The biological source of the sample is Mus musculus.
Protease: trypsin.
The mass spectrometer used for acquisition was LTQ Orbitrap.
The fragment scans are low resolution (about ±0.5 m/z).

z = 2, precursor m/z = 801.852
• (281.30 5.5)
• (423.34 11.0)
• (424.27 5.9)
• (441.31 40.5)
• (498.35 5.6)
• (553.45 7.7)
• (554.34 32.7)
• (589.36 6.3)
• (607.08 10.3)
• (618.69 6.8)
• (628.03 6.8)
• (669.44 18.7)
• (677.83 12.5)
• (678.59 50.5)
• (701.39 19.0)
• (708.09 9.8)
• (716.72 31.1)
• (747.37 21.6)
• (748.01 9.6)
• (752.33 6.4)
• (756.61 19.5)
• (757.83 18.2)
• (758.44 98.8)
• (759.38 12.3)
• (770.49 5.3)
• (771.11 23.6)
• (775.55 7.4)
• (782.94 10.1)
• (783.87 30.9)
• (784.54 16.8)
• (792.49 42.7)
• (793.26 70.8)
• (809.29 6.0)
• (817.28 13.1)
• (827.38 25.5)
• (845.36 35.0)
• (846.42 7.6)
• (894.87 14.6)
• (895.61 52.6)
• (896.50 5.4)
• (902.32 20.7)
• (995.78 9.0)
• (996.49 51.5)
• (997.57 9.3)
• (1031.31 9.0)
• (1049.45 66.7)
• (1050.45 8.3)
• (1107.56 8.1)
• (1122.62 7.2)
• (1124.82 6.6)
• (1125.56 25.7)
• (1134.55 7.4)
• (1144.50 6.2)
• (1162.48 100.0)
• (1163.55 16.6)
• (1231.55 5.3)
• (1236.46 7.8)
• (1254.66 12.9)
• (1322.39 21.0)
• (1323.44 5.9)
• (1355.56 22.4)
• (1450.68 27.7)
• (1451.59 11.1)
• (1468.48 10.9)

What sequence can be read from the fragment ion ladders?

Taking the precursor at m/z 801.852 with its charge of 2+, we get a neutral mass of 1601.689 Da.

Series: y; read from: C-terminus; start: water plus a proton (19.018):
y2 281.30: +262.28 = perhaps D + F, or D + M(+15.99), or M + M, or V + Y (order unknown)
y3 441.31: +160.01 = C(+57.02)
y4 554.34: +113.03 = L/I
y5 701.39: +147.05 = F
y6 758.44: +57.05 = G
y7 895.61: +137.17 = H
y8 996.49: +100.88 = T
y9 1125.56: +129.07 = E
y10 1254.66: +129.10 = E
y11 1355.56: +100.90 = T
From: last y ion; to: whole peptide (MH+); difference: 247.14 = perhaps C(+57.02) + S (order unknown)

b series, N-terminal residue first, counted from a proton (1.007):
b? 607.08: +606.07 = a gap, left open
b? 845.36: +238.28 = perhaps H + T (order unknown)
b? 902.32: +56.96 = G
b? 1049.45: +147.13 = F
b? 1162.48: +113.03 = L/I
b? 1322.39: +159.91 = C(+57.02)
b? 1450.68: +128.29 = K/Q
Last b ion to whole peptide (MH+, less water): 134.01 = a gap, left open

These singly charged ions give only part of the sequence: {247.14}TEETHGFLC(+57.02)(K/Q){134.01}. L is written for L/I.

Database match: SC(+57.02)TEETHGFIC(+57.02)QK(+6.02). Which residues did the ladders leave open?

247.14 Da is SC(+57.02), whose residues add up to 247.063.
134.01 Da is K(+6.02), whose residues add up to 134.115.
Calculated mass 1601.691 Da; observed 1601.689 Da.

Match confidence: 0.99
Peak assignments: [(1162.48, "b10"), (758.44, "y6"), (793.26, "p-18(2+)"), (1049.45, "b9"), (895.61, "y7"), (996.49, "y8"), (678.59, "y11(2+)"), (441.31, "y3"), (845.36, "b7"), (554.34, "y4"), (1450.68, "b12"), (1125.56, "y9"), (827.38, "b7-18"), (1355.56, "y11"), (1322.39, "b11"), (902.32, "b8"), (701.39, "y5"), (669.44, "y11-18(2+)"), (1163.55, "b10 iso1"), (1254.66, "y10"), (759.38, "y6 iso1"), (1451.59, "b12 iso1"), (423.34, "b7(2+) or y3-18"), (607.08, "b5"), (997.57, "y8 iso1"), (1050.45, "b9 iso1"), (1107.56, "y9-18"), (1236.46, "y10-18"), (846.42, "b7 iso1"), (1134.55, "a10"), (628.03, "y10(2+)"), (589.36, "b5-18"), (1144.50, "b10-18"), (1323.44, "b11 iso1"), (281.30, "y2"), (896.50, "y7 iso1")]